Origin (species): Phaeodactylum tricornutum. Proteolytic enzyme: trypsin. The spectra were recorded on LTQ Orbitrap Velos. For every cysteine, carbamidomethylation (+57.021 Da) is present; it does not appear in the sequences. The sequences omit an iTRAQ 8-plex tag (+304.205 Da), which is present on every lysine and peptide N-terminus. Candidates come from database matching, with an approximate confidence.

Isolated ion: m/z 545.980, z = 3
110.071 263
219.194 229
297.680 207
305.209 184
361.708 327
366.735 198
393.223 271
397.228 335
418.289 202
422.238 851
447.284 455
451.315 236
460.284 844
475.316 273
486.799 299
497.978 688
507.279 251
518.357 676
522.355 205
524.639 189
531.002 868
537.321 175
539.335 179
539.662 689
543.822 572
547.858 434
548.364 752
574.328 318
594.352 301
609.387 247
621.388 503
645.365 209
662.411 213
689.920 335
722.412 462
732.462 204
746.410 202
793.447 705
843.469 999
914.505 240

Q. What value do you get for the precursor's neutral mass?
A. 1634.918 Da = 3 × (m/z − 1.00728).

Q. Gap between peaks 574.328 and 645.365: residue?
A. The gap equals 71.037 and corresponds to alanine (A), which has a residue mass of 71.037.

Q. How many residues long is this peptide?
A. Number of residues: 14.

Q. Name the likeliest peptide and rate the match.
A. AAFQAPTAGLAASR
Posterior probability: 90%

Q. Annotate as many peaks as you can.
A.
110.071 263 ?
219.194 229 ?
297.680 207 ?
305.209 184 whole tag
361.708 327 ?
366.735 198 ?
393.223 271 ?
397.228 335 ?
418.289 202 ?
422.238 851 y9(2+)
447.284 455 b2
451.315 236 ?
460.284 844 ?
475.316 273 ?
486.799 299 ?
497.978 688 ?
507.279 251 ?
518.357 676 ?
522.355 205 ?
524.639 189 ?
531.002 868 ?
537.321 175 ?
539.335 179 ?
539.662 689 ?
543.822 572 ?
547.858 434 ?
548.364 752 ?
574.328 318 y6
594.352 301 b3
609.387 247 ?
621.388 503 ?
645.365 209 y7
662.411 213 ?
689.920 335 ?
722.412 462 b4
732.462 204 ?
746.410 202 y8
793.447 705 b5
843.469 999 y9
914.505 240 y10

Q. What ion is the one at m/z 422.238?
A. The peak at m/z 422.238 comes from y9(2+), that is, the last 9 residues (PTAGLAASR), charge 2+.

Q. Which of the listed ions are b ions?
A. b2, b3, b4 and b5.

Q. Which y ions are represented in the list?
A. y6, y7, y8, y9 and y10.

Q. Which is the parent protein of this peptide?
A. Uncharacterized protein (PTTT1_LOCUS18849, A0A8J9X1U0), residues 340 to 353.